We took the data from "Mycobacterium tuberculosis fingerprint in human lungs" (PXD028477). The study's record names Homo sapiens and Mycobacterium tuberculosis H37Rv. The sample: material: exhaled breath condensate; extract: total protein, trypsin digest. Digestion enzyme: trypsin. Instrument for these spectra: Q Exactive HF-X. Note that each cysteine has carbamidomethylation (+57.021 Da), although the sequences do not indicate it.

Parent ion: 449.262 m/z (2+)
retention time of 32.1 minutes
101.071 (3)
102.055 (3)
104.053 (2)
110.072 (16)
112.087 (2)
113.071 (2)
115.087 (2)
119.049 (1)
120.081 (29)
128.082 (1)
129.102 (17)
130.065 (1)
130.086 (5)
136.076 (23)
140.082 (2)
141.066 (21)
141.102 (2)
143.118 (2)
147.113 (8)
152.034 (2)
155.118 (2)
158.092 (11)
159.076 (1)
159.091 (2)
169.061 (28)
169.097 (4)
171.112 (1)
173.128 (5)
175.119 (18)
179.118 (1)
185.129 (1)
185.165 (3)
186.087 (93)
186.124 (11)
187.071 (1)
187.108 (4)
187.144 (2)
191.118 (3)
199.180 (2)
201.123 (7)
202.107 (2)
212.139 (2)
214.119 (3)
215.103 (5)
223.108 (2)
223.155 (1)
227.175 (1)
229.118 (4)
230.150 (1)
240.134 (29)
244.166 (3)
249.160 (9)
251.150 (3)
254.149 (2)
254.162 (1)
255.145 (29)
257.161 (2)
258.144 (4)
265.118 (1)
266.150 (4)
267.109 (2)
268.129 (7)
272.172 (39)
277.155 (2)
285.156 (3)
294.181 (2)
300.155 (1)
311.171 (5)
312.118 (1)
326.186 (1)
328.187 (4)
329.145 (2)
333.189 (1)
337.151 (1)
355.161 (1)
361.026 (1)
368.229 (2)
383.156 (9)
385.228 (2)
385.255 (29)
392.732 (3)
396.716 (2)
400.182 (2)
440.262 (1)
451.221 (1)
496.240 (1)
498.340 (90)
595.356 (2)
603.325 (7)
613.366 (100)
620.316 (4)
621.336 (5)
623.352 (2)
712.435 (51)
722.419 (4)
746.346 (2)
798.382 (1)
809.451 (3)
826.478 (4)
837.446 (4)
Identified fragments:
mz,ion
175.119,y1 +R
272.172,y2 +P
385.255,y3 +L
498.340,y4 +L
613.366,y5 +D
712.435,y6 +V
826.478,y7 +N
186.087,b2 +AN
285.156,b3 +V
400.182,b4 +D
254.162,y2-H2O
255.145,y2-NH3
368.229,y3-NH3
595.356,y5-H2O
809.451,y7-NH3
169.061,b2-NH3
268.129,b3-NH3
383.156,b4-NH3
496.240,b5-NH3
158.092,a2
257.161,a3
186.124,internal NV-CO
187.108,internal VD-CO
199.180,internal LL-CO
201.123,internal DL-CO
214.119,internal NV
215.103,internal VD
227.175,internal LL
229.118,internal DL
328.187,internal VDL
329.145,internal NVD
112.087,immonium R-NH3
Peptide call: ANVDLLPR
Confidence in the match: 99%
Elemental formula: C39H68N12O12
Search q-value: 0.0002
Protein match: Mesothelin (MSLN, Q13421)
Position in protein: 147-154
Protein's organism: Homo sapiens
Order not fixed by the main ion series: none